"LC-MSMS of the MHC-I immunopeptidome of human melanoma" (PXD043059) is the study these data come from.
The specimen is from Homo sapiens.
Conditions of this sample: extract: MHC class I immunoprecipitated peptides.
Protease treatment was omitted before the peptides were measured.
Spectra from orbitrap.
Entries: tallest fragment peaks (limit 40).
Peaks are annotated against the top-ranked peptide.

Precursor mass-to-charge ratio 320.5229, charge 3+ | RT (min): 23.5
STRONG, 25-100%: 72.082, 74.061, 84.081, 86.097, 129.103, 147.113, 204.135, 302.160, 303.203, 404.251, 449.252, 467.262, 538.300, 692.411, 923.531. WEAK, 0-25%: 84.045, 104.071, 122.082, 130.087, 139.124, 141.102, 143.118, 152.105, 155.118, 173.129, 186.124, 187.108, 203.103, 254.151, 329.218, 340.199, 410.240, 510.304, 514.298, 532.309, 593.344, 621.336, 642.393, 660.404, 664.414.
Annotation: 147.113: y1; 74.061: y1++; 204.135: y2; 303.203: y3; 152.105: y3++; 404.251: y4; 532.309: y6; 660.404: y7; 129.103: y1-H2O; 130.087: y1-NH3; 186.124: y2-H2O; 187.108: y2-NH3; 514.298: y6-H2O; 642.393: y7-H2O; 410.240: b4-H2O; 467.262: b5-H2O; 538.300: b6-H2O; 72.082: imm(V); 84.045: imm(E-H2O); 84.081: imm(K-NH3); 86.097: imm(L/I)
Assignment: EGIKGATVGK (99%)
Formula: C41H74N12O14
Theoretical neutral mass: 958.5447 Da
Share of listed intensity explained: 70%
Bonds covered: 6 of 9
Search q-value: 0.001
Protein: Receptor-interacting serine/threonine-protein kinase 1 (RIPK1, Q13546)
Organism: Homo sapiens
Neutral mass: 958.547 Da
Residues whose order the peaks leave open: E1-I3, G5-A6